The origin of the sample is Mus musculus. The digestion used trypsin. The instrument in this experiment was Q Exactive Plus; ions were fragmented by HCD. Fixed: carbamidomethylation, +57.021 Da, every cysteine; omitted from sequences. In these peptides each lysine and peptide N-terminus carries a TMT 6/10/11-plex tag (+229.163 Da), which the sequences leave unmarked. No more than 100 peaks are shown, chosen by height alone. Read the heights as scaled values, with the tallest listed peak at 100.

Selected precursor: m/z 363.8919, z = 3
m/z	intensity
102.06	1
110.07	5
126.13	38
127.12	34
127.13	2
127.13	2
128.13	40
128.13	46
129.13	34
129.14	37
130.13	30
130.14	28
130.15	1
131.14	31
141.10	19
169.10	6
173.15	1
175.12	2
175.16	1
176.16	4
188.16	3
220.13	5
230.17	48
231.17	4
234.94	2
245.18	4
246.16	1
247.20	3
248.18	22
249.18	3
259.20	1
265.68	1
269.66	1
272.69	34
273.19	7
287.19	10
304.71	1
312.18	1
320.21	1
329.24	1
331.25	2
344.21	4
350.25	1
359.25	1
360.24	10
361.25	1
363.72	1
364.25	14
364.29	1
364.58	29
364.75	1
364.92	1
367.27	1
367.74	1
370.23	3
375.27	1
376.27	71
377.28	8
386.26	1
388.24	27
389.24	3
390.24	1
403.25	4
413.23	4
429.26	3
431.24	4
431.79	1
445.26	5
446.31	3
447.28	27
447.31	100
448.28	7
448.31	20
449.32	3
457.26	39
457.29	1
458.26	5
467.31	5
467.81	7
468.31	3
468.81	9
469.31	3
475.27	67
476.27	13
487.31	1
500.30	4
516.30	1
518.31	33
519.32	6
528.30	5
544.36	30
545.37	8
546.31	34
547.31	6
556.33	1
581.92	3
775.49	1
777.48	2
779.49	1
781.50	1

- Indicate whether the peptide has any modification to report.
  No reportable modification.

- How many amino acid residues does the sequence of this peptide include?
  Residues: 7.

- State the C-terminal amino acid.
  The residue is lysine (K).

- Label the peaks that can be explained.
  376.27	y1 +K
447.31	y2 +A
544.36	y3 +P
272.69	y3++
287.19	b1 +G
388.24	b2 +T
475.27	b3 +S
546.31	b4 +A
359.25	y1-NH3
370.23	b2-H2O
457.26	b3-H2O
528.30	b4-H2O
259.20	a1
360.24	a2
447.28	a3
518.31	a4
141.10	int. AP-CO
169.10	int. AP
230.17	tag ion
126.13	reporter ion
127.12	reporter ion
127.13	reporter ion
127.13	reporter ion
128.13	reporter ion
128.13	reporter ion
129.13	reporter ion
129.14	reporter ion
130.13	reporter ion
130.14	reporter ion
130.15	reporter ion
131.14	reporter ion
231.17	tag ion isotope
273.19	y3++ isotope
361.25	a2 isotope
377.28	y1 isotope
389.24	b2 isotope
390.24	b2 2nd isotope
448.28	a3 isotope
448.31	y2 isotope
449.32	y2 2nd isotope
458.26	b3-H2O isotope
476.27	b3 isotope
519.32	a4 isotope
545.37	y3 isotope
547.31	b4 isotope

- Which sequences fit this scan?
  GTSAPAK
Probability correct: 95%

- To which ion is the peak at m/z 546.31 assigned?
  The ion at m/z 546.31 is b4, corresponding to the first 4 residues (GTSA), charge 1+.